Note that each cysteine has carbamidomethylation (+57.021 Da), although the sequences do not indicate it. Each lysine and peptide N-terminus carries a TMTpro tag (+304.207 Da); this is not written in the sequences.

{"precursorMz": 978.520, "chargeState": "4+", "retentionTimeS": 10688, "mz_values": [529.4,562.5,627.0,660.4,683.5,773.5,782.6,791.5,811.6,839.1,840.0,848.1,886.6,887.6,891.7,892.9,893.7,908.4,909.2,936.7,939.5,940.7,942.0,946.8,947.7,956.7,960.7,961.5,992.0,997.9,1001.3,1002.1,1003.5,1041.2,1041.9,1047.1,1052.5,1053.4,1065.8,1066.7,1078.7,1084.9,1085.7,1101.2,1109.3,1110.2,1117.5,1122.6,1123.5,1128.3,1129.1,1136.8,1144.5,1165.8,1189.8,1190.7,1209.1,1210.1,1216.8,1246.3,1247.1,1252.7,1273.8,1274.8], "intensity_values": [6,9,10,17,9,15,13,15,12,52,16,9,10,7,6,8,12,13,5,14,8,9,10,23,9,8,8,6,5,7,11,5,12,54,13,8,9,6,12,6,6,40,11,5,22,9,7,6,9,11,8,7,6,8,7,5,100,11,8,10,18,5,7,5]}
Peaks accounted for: 529.4 -> y(4)+; 660.4 -> y(5)+ +M; 773.5 -> y(6)+ +I; 886.6 -> y(7)+ +L; 1189.8 -> y(10)+ +DST; 936.7 -> y(13)++ +SYK; 1001.3 -> y(14)++ +E; 1065.8 -> y(15)++ +E; 1109.3 -> y(16)++ +S; 1165.8 -> y(17)++ +L; 1273.8 -> y(19)++ +DT; 939.5 -> b(6)+; 1123.5 -> b(8)+ +IA; 1252.7 -> b(9)+ +E; 891.7 -> b(14)++; 1136.8 -> b(18)-H2O++; 811.6 -> y(11)++ or y(18)+++; 887.6 -> y(7)+ isotope; 1190.7 -> y(10)+ isotope
Rank 1: TAFDEAIAELDTLSEESYKDSTLIMQLLR - confident, 99%
Chemical formula: C160[13C]14H282N36[15N]4O58S; Calculated mass: 3910.0418 Da; Bond coverage: 14 of 28; Source protein: 14-3-3 protein zeta/delta (YWHAZ, P63104); Protein positions: 194-222; Measured neutral mass: 3910.051 Da; Residues whose order the peaks leave open: T1-A6, I7-A8, D11-T12, S17-K19, D20-T22, Q26-R29

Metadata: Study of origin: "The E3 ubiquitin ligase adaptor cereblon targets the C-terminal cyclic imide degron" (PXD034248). Material from Homo sapiens was analysed. The proteins had been digested by trypsin. Precursor fragmentation: CID. The fragment scans are low resolution (about ±0.5 m/z).